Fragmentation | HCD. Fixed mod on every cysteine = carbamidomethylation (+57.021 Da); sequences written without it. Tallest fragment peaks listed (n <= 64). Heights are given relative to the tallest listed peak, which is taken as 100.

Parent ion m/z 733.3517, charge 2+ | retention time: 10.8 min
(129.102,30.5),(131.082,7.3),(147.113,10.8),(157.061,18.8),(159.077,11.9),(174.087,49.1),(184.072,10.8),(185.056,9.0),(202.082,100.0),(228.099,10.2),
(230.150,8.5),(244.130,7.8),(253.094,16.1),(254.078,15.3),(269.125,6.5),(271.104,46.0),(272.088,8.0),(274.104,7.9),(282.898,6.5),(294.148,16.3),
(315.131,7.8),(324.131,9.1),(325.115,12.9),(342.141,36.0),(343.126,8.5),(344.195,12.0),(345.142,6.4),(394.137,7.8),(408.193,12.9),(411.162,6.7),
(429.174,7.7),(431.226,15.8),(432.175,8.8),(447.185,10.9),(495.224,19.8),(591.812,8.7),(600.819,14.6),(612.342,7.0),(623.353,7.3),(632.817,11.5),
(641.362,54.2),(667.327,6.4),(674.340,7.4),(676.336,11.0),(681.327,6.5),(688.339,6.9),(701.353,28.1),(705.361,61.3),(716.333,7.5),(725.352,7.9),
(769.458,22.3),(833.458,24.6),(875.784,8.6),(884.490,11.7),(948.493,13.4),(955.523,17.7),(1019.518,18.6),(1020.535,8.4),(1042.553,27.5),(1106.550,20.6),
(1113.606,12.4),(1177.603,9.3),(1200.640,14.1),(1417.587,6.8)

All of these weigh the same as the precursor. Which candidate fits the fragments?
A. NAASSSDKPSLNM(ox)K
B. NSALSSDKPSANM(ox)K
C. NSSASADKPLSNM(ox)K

(C)
Matched b and y ions stand at 7 for A, 6 for B and 14 for C.

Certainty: near certain
Peaks accounted for: [(129.102, "y1-H2O+"), (131.082, "internal SA-CO"), (147.113, "y1+"), (159.077, "internal SA"), (174.087, "a2+"), (184.072, "b2-H2O+"), (185.056, "b2-NH3+"), (202.082, "b2+"), (230.150, "y2-CH4SO+"), (244.130, "internal DK"), (271.104, "b3-H2O+"), (272.088, "b3-NH3+"), (274.104, "internal SAD"), (294.148, "y2+"), (342.141, "b4-H2O+"), (343.126, "b4-NH3+"), (344.195, "y3-CH4SO+"), (345.142, "internal ASAD"), (408.193, "y3+"), (429.174, "b5-H2O+"), (431.226, "y4-CH4SO+"), (447.185, "b5+"), (495.224, "y4+"), (600.819, "y12-CH4SO++"), (632.817, "y12++"), (641.362, "y6-CH4SO+"), (667.327, "y13-H2O++"), (676.336, "y13++"), (688.339, "y6-NH3+"), (701.353, "precursor-CH4SO++"), (705.361, "y6+"), (769.458, "y7-CH4SO+"), (833.458, "y7+"), (884.490, "y8-CH4SO+"), (948.493, "y8+"), (955.523, "y9-CH4SO+"), (1019.518, "y9+"), (1042.553, "y10-CH4SO+"), (1106.550, "y10+"), (1177.603, "y11+")]